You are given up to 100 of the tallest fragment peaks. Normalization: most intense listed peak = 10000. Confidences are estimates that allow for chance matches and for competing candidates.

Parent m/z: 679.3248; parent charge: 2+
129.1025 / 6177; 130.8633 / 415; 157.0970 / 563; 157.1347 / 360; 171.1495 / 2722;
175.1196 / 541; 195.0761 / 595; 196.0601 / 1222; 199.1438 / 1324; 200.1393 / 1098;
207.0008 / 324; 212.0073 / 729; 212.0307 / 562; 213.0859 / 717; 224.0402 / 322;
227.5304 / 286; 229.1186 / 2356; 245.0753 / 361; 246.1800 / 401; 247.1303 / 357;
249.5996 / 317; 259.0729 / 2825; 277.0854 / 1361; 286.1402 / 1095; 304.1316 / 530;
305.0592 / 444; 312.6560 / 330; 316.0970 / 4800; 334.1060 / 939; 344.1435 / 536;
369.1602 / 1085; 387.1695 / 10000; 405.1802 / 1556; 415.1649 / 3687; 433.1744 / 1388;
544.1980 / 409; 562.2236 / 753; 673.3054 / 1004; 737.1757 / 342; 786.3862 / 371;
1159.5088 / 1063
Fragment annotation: a2 171.1495; b2 199.1438; y9 1159.5088; y5 673.3054; y1 175.1196; b7 786.3862
Suggested sequence: VVEDEITEHMR [90%]
Formula: C56H92N16O21S
Precursor error: +0.5 ppm
Bonds covered: 4 of 10
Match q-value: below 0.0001
Organism: Bacillus subtilis
Observed mass: 1356.635 Da

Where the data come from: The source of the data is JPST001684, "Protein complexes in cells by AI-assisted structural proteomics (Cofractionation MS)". Sample from Bacillus subtilis subsp. subtilis str. 168. Recorded for this sample: strain: 168. The sample was digested using trypsin. For these measurements the instrument was Q Exactive.